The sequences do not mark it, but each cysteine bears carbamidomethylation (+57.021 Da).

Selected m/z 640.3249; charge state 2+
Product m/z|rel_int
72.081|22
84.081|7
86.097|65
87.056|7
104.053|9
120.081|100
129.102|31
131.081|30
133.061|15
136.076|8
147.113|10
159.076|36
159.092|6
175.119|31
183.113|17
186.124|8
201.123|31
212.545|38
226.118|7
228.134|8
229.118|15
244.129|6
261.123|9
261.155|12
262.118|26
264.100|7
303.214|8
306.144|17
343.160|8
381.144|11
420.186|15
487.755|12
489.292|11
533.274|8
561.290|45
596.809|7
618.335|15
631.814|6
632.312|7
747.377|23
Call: SAFNLEEWKR
Posterior probability: 0.99
Other contenders: -
Theoretical neutral mass: 1278.6357 Da
Precursor error: -0.3 ppm
Intensity explained: 65%
Bond coverage: 9 of 9
Protein: Elongation factor 1-gamma (CNAG_00417, J9VLI9)
Residues: 270-279
Protein's organism: Cryptococcus neoformans
Order taken from the database: none
Fragment annotation: 175.119 = y1, 303.214 = y2, 489.292 = y3, 618.335 = y4, 747.377 = y5, 487.755 = y7^2, 561.290 = y8^2, 596.809 = y9^2, 159.076 = b2, 306.144 = b3, 420.186 = b4, 533.274 = b5, 131.081 = a2, 631.814 = precursor-NH3^2, 228.134 = internal NL, 262.118 = internal FN, 84.081 = Imm-K-NH3, 86.097 = Imm-L/I, 87.056 = Imm-N, 120.081 = Imm-F, 159.092 = Imm-W, 632.312 = precursor-NH3^2+i

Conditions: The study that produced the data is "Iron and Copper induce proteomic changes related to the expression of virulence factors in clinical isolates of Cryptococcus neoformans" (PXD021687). The biological source of the sample is Cryptococcus neoformans VNI. Experimental condition: strain: clinical isolate 2807 (VNI); material: cytoplasmic protein extract of yeast cells; medium: minimal medium. Digest: trypsin. The data come from Q Exactive HF.